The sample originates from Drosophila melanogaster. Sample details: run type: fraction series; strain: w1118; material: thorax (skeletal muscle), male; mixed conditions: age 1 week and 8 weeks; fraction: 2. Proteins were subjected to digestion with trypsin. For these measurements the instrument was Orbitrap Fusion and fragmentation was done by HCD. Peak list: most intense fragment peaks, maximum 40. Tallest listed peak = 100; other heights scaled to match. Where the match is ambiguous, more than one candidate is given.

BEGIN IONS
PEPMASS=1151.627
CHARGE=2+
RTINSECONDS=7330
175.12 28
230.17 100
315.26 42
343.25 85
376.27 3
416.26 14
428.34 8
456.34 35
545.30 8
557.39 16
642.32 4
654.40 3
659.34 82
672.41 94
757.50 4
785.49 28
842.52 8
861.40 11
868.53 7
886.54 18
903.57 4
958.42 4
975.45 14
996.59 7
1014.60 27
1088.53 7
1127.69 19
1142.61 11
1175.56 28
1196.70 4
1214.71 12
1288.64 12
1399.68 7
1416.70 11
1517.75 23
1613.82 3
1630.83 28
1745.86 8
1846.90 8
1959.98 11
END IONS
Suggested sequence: [+229.1629]-LLTDLTQLSLNSDNEQLR (almost certain)
PTMs: a TMT 6/10/11-plex tag on the N-terminus
Molecular formula: C95[13C]4H169N26[15N]O35
Calculated monoisotopic mass: 2301.2379 Da
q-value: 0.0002
Organism: Drosophila melanogaster
Order taken from the database: S12-D13, Q16-L17
What each peak is:
175.12 → y1 +R
416.26 → y3 +QL
545.30 → y4 +E
659.34 → y5 +N
861.40 → y7 +SD
975.45 → y8 +N
1088.53 → y9 +L
1175.56 → y10 +S
1288.64 → y11 +L
1416.70 → y12 +Q
1517.75 → y13 +T
1630.83 → y14 +L
1745.86 → y15 +D
1846.90 → y16 +T
1959.98 → y17 +L
343.25 → b1 +[+229.1629]-L
456.34 → b2 +L
557.39 → b3 +T
672.41 → b4 +D
785.49 → b5 +L
886.54 → b6 +T
1014.60 → b7 +Q
1127.69 → b8 +L
1214.71 → b9 +S
642.32 → y5-17
958.42 → y8-17
1399.68 → y12-17
1613.82 → y14-17
654.40 → b4-18
868.53 → b6-18
996.59 → b7-18
1196.70 → b9-18
315.26 → a1
428.34 → a2
757.50 → a5
1142.61 → precursor-18(2+)
230.17 → cleaved tag